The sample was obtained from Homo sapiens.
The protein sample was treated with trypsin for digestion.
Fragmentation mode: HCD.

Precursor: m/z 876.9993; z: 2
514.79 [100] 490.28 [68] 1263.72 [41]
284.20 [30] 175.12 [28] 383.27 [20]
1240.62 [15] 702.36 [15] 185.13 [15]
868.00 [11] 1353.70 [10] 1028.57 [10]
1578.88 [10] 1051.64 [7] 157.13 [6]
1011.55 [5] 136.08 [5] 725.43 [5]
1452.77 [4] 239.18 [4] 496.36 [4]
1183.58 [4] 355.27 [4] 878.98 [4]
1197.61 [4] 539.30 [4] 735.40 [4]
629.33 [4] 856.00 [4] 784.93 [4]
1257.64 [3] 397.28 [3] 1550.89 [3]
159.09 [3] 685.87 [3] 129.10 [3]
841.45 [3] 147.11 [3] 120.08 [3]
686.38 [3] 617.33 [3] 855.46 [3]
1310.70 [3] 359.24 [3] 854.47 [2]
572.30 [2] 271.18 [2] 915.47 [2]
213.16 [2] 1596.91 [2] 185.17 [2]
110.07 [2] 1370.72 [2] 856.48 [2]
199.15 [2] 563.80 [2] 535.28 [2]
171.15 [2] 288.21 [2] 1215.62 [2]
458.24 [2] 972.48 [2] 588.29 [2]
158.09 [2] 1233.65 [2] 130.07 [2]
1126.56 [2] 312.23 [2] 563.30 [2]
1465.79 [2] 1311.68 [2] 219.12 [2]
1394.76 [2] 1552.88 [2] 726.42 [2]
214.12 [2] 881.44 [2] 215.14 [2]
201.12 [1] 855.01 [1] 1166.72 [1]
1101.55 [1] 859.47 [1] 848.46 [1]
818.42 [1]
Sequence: ALVVIGGDGLRPDMALR (very high)
PTMs: none
Molecular formula: C76H133N23O22S
Precursor mass error: +7.1 ppm
Intensity explained: 82%
Cleavages seen: 11 of 16
Residues whose order the peaks leave open: A1-L2, G9-R11, P12-D13
Annotation: y1 +R 175.12, y2 +L 288.21, y3 +A 359.24, y4 +M 490.28, y6 +PD 702.36, y9 +GLR 1028.57, y9^2 514.79, y10^2 +D 572.30, y12 +GG 1257.64, y12^2 629.33, y13 +I 1370.72, y13^2 685.87, y14^2 +V 735.40, y15^2 +V 784.93, b2 +AL 185.13, b3 +V 284.20, b4 +V 383.27, b5 +I 496.36, b8 +GGD 725.43, b11 +GLR 1051.64, b13 +PD 1263.72, b14 +M 1394.76, b15 +A 1465.79, b16 +L 1578.88, y1-NH3 158.09, y2-NH3 271.18, y7-NH3 841.45, y9-NH3 1011.55, y10-H2O^2 563.30, y10-NH3^2 563.80, y12-NH3 1240.62, y13-NH3 1353.70, y14-NH3 1452.77, a2 157.13, a4 355.27, a16 1550.89, precursor-H2O^2 868.00, internal VV-CO 171.15, internal LV-CO 185.17, internal VV 199.15, internal LV 213.16, internal LVV 312.23